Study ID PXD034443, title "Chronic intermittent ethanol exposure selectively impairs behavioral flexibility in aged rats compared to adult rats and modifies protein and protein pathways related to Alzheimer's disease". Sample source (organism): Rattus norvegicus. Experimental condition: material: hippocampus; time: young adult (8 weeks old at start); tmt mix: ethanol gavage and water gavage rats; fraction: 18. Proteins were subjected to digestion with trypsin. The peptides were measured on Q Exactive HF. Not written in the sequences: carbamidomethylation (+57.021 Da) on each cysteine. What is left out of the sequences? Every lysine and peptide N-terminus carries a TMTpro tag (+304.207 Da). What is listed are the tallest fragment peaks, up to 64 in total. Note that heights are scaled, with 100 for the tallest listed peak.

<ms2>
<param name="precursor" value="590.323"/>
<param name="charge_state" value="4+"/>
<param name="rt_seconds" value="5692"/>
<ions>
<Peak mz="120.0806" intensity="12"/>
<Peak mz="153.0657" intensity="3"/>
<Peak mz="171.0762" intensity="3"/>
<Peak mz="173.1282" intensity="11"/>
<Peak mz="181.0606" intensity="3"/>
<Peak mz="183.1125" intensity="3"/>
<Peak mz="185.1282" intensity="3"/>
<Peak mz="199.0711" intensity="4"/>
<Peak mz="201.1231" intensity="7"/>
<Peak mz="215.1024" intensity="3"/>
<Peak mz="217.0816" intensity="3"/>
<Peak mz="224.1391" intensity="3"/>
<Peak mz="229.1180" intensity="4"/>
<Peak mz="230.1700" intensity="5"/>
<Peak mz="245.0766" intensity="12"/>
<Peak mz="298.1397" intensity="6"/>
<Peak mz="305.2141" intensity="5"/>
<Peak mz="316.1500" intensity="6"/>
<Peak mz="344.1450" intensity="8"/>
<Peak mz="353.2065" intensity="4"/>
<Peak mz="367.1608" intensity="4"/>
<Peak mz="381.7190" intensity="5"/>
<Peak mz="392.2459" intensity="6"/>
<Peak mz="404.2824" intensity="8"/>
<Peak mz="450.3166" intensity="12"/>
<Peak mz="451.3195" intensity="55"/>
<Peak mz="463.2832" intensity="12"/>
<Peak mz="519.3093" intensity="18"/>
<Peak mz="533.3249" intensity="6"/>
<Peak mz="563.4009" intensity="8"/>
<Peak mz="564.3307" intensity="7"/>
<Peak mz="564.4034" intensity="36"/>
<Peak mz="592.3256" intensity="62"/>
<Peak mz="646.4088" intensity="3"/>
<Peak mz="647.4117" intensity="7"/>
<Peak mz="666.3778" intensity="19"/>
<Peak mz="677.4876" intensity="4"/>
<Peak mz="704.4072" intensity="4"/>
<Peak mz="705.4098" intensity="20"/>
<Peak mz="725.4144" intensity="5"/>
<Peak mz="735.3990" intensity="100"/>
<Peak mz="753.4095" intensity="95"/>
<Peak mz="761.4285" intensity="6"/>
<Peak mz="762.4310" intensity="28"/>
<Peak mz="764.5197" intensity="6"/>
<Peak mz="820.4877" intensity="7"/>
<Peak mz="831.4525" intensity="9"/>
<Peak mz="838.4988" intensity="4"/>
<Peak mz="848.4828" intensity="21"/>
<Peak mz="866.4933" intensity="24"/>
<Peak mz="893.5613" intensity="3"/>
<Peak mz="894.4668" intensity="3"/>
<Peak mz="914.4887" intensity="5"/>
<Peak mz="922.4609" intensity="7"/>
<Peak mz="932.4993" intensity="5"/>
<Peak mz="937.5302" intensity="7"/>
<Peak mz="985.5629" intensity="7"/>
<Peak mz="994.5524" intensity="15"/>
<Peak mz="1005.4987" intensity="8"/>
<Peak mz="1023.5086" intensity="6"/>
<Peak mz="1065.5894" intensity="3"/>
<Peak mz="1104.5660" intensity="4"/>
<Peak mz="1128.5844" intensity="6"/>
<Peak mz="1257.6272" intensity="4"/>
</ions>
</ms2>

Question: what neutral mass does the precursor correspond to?
Subtract 1.00728 from the m/z and multiply the result by 4: 2357.263 Da.

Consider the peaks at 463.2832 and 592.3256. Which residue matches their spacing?
The match is glutamate (E): gap 129.0424, residue mass 129.0426.

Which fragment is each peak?
298.14 -> TVD-18 internal, 305.21 -> whole tag, 316.15 -> TVD internal, 344.15 -> VDE internal, 392.25 -> b(1), 451.32 -> y(1), 463.28 -> b(2), 564.33 -> a(3), 564.40 -> y(2), 592.33 -> b(3), 677.49 -> y(3), 705.41 -> b(4), 762.43 -> b(5), 764.52 -> y(4), 893.56 -> y(5), 894.47 -> a(6), 922.46 -> b(6), 1005.50 -> b(7)-18, 1023.51 -> b(7), 1104.57 -> b(8)-18

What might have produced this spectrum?
* SAELGCTVDEVESLIK | 0.99

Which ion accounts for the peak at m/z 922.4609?
m/z 922.4609 represents b(6), namely the first 6 residues (SAELGC), charge 1+.

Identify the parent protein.
Spectrin beta chain, non-erythrocytic 2 (Sptbn2, Q9QWN8), residues 2038 to 2053.

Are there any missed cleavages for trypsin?
No missed cleavages.